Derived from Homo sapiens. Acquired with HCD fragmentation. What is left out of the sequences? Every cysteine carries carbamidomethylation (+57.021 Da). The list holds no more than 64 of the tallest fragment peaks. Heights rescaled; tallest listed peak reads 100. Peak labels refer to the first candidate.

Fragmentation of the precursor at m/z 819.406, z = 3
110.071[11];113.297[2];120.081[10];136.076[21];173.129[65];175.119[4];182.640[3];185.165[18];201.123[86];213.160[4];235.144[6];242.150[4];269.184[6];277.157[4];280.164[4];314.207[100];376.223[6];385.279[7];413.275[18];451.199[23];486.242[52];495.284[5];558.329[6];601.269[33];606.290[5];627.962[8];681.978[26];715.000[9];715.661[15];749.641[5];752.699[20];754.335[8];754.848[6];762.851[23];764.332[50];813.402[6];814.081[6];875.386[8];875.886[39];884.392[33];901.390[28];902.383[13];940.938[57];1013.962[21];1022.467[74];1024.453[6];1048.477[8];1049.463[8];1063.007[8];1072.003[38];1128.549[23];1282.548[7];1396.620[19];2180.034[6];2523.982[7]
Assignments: 175.119: y1; 486.242: y4; 601.269: y5; 764.332: y6; 901.390: y7; 451.199: y7²⁺; 1282.548: y10; 762.851: y12²⁺; 884.392: y14²⁺; 940.938: y15²⁺; 1022.467: y16²⁺; 1072.003: y17²⁺; 715.000: y17³⁺; 1128.549: y18²⁺; 752.699: y18³⁺; 201.123: b2; 314.207: b3; 413.275: b4; 754.335: y12-NH3²⁺; 875.386: y14-H2O²⁺; 875.886: y14-NH3²⁺; 1013.962: y16-NH3²⁺; 1063.007: y17-H2O²⁺; 558.329: b5-H2O; 173.129: a2; 385.279: a4; 813.402: p-H2O³⁺; 185.165: internal-LV-CO; 213.160: internal-LV; 242.150: internal-LQ; 277.157: internal-YL; 376.223: internal-LVY; 110.071: H immonium; 120.081: F immonium; 136.076: Y immonium
First choice: SLLVYLQDKNSFFHYDSHSR (confidence 0.99)
Calculated mass: 2455.1921 Da; Matched intensity: 85%; Backbone bonds with an ion: 12 of 19; Order not shown by the fragments: S1-L2, Q7-D8, K9-N10, S11-F13, S17-S19